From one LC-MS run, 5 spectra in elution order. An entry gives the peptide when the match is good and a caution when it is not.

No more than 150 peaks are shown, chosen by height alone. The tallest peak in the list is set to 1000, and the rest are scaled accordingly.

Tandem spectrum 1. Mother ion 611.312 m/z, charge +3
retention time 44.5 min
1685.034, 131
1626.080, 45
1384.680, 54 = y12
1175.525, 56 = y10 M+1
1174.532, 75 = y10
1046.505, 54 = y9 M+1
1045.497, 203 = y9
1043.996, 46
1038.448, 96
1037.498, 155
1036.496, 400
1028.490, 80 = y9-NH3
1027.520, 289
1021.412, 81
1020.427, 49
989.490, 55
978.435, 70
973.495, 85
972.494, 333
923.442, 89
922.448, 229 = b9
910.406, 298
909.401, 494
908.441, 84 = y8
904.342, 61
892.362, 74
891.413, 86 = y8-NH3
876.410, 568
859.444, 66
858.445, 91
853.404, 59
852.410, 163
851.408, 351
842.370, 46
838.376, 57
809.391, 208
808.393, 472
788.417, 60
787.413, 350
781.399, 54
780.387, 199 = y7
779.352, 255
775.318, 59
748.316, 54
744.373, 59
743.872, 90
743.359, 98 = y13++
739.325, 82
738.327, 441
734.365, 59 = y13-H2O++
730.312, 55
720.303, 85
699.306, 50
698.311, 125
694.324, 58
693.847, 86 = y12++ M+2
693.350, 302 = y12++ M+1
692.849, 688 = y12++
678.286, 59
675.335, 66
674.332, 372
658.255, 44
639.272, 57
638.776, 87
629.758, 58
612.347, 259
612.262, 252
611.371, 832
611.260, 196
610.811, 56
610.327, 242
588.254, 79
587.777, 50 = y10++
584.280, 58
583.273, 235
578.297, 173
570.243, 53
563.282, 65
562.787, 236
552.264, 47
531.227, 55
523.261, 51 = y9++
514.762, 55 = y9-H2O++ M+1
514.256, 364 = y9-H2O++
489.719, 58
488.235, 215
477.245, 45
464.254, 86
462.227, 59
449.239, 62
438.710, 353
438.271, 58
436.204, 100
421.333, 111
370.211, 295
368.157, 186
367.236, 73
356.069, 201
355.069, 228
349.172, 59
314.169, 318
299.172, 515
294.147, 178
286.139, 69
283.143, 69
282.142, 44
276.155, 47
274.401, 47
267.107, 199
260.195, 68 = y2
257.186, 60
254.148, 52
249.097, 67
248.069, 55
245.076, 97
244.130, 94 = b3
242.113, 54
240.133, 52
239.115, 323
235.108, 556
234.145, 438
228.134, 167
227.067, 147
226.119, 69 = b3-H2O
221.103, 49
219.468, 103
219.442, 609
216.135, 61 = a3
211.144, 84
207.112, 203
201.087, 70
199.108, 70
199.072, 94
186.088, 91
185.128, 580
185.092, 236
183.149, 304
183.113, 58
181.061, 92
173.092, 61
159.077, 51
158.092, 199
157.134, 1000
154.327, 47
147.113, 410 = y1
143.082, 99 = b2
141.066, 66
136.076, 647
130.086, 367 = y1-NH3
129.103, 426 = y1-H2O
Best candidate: AATTTPLEHQGNSDFLK picked at isotope +2 (confidence 99%)
Calculated mass: 1828.8955 Da
Order taken from the database: P6-L7, G11-F15

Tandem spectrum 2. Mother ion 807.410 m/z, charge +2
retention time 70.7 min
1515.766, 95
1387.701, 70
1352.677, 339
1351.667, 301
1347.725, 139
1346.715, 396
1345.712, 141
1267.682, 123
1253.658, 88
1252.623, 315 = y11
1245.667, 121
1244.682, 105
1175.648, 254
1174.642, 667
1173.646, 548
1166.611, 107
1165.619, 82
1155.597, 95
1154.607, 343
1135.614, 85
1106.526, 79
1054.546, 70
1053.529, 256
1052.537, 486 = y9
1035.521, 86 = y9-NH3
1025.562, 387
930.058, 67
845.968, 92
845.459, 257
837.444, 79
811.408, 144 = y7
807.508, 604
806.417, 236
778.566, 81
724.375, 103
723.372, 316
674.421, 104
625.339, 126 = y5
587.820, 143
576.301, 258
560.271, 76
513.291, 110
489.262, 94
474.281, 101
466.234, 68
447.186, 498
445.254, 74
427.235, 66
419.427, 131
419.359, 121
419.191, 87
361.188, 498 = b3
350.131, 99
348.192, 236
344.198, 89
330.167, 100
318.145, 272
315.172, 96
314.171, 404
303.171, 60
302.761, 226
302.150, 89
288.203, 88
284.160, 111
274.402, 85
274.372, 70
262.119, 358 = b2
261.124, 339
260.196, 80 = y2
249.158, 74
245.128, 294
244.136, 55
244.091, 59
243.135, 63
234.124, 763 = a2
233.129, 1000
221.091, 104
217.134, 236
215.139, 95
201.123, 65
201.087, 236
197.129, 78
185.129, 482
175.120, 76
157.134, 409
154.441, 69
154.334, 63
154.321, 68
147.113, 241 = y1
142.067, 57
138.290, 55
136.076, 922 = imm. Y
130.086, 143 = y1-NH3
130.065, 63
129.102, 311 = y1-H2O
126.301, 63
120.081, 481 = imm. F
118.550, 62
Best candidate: NFVAEQIADAMYLK picked at isotope +1 (confidence 99%)
Calculated mass: 1611.7967 Da
Order taken from the database: N1-F2, A4-E5, Q6-I7, A8-D9, A10-Y12

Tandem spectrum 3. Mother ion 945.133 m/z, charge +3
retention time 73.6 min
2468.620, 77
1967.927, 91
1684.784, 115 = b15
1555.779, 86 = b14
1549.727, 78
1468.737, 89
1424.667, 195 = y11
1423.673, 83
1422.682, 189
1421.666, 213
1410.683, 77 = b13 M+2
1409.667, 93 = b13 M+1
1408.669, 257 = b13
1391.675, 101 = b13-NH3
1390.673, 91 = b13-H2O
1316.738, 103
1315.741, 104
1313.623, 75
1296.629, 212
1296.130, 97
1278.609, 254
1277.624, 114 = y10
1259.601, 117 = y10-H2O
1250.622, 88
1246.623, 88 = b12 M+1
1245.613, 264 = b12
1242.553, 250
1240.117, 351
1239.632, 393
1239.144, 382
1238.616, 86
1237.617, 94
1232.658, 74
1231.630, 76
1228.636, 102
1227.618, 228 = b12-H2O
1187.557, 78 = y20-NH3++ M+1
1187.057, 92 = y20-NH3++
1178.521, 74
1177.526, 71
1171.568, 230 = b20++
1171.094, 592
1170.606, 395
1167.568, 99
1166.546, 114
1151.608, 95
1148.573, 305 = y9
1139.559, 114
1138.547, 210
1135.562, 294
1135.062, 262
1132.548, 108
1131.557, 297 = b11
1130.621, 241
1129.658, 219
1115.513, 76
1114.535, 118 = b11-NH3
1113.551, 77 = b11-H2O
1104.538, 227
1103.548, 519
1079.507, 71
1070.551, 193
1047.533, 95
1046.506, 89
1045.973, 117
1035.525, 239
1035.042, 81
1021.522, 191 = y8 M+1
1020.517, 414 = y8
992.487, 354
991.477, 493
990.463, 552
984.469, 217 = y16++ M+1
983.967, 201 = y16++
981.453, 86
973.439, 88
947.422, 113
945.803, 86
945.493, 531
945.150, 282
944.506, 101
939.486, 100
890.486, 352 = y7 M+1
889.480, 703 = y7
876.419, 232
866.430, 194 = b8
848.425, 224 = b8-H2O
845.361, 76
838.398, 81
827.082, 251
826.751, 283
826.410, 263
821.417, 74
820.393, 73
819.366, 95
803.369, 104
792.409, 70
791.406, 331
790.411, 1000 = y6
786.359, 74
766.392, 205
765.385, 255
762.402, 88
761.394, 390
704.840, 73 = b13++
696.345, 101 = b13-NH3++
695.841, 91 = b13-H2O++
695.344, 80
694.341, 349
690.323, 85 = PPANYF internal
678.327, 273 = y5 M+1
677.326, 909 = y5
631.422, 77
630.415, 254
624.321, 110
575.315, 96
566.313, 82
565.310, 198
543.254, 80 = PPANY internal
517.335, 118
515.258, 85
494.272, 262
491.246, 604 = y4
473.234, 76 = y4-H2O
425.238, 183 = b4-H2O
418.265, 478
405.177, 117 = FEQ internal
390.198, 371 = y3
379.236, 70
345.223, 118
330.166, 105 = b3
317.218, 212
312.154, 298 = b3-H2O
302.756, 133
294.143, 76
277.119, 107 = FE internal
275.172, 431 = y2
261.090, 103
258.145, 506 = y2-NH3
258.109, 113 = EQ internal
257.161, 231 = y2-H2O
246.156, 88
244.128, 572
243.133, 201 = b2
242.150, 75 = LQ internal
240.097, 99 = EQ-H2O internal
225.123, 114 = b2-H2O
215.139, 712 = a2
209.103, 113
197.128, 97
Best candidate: ELSLQASHPPANYFEQMVLWTDQK picked at isotope +1 (confidence 99%)
Calculated mass: 2831.3589 Da
Order taken from the database: E1-L2, L4-H8, P9-A11, Q23-K24

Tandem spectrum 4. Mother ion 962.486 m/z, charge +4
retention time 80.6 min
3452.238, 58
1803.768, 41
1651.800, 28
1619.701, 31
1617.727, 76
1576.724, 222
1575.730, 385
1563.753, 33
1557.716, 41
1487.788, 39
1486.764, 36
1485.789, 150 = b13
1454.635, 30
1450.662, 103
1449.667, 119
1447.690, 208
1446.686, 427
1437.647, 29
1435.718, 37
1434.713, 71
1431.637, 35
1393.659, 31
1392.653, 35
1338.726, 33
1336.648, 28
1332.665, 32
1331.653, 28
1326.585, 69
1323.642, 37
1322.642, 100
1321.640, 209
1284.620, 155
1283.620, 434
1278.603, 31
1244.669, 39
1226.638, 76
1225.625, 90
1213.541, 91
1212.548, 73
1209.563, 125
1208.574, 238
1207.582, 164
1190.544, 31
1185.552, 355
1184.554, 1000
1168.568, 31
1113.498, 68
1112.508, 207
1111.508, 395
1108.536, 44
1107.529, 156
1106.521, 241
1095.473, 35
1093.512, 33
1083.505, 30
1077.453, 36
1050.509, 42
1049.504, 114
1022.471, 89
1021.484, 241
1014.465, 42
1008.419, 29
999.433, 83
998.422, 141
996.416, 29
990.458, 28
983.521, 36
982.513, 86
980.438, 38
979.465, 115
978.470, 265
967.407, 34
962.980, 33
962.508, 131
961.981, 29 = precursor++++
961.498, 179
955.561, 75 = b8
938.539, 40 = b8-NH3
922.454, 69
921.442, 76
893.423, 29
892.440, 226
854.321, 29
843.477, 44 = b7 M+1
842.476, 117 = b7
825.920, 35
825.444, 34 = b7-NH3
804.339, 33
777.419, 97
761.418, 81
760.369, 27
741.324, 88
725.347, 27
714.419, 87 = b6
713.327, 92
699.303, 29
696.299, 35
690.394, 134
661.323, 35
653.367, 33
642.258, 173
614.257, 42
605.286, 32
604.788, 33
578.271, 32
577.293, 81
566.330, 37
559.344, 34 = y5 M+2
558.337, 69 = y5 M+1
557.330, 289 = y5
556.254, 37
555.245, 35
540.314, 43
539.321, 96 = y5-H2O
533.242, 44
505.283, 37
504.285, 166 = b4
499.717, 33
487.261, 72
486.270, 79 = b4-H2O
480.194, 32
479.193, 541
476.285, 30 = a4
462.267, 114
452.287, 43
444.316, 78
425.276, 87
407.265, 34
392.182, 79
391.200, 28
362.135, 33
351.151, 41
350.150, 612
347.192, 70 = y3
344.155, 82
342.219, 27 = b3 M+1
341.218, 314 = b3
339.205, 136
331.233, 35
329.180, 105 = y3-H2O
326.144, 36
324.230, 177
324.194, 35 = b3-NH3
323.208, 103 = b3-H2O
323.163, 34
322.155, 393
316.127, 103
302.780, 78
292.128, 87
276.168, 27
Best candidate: QVIYPIQLNSSIEWYQNTPPAEHSYSELPLLTN picked at isotope +2 (confidence 80%); else QVIYPIQLNSSIEWYQN[Deamidated]TPPAEHSYSELPLLTN picked at isotope +1 (confidence 5%)
The extra dalton could be deamidation or an isotope peak.

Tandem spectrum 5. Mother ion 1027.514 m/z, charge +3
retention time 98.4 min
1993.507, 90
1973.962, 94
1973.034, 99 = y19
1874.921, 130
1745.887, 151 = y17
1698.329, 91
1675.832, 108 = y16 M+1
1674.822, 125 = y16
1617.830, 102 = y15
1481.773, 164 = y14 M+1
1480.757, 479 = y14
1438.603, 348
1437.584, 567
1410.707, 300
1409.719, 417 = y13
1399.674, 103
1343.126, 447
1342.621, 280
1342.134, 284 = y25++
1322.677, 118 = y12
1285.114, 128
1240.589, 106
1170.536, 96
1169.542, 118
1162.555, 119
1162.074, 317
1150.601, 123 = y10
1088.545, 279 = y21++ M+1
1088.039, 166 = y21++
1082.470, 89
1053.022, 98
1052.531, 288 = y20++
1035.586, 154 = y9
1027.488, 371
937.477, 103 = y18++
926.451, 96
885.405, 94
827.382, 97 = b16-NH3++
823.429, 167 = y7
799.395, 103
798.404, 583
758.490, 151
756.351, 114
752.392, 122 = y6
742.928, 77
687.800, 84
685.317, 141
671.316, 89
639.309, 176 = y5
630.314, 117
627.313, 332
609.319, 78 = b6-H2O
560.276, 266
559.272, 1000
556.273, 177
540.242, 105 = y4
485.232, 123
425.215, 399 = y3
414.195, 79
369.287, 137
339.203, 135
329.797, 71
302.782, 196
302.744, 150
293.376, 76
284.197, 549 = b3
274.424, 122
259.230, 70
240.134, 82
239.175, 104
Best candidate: LGLIDDMFAMVQAGHASTADVLALVDSYR picked at isotope +1 (confidence 98%)
Calculated mass: 3078.5154 Da
Order taken from the database: L1-L3, D5-F8, T18-A19, V21-L22, S27-R29

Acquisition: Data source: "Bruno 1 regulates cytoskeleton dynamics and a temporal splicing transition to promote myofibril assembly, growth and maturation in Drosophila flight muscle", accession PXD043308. Material from Drosophila melanogaster was analysed. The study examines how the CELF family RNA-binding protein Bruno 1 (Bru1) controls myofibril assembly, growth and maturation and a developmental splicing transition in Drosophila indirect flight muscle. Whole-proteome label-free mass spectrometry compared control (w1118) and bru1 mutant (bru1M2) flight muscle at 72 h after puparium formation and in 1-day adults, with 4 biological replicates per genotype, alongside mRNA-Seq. Dissected flight muscle (30 flies per sample) processed with iST kit (trypsin); peptides separated on 25 cm C18 nanoLC column, 100 min gradient; Q Exactive HF, data-dependent top-10 acquisition, label-free. The proteins were cleaved with trypsin. The instrument was Q Exactive HF, and the fragmentation method was HCD.